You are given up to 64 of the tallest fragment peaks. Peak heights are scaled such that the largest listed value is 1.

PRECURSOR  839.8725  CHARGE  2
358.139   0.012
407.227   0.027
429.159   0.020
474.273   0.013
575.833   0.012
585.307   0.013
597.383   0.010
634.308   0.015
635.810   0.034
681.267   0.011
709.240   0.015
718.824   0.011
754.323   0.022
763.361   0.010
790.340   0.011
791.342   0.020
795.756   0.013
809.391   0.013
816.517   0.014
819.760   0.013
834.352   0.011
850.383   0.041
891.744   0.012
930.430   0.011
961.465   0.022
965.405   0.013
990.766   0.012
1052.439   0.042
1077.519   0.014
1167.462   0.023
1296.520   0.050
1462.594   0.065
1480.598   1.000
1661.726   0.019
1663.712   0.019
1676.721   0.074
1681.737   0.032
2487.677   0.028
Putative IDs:
- VVPSEDSDSEC(+57.02)WIR	99%
Elemental formula: C70H107N19O27S
Precursor mass error: -0.0 ppm
Bond coverage: 10 of 13
Neutral mass: 1677.730 Da
Peak assignments: 474.273 -> y3; 634.308 -> y4; 763.361 -> y5; 850.383 -> y6; 965.405 -> y7; 1052.439 -> y8; 1167.462 -> y9; 1296.520 -> y10; 1480.598 -> y12; 790.340 -> y13²⁺; 1462.594 -> y12-H2O; 429.159 -> internal-PSED

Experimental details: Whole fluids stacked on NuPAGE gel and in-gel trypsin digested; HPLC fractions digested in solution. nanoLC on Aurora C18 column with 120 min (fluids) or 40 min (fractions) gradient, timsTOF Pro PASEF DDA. Proteolysis: trypsin. The instrument was timsTOF Pro.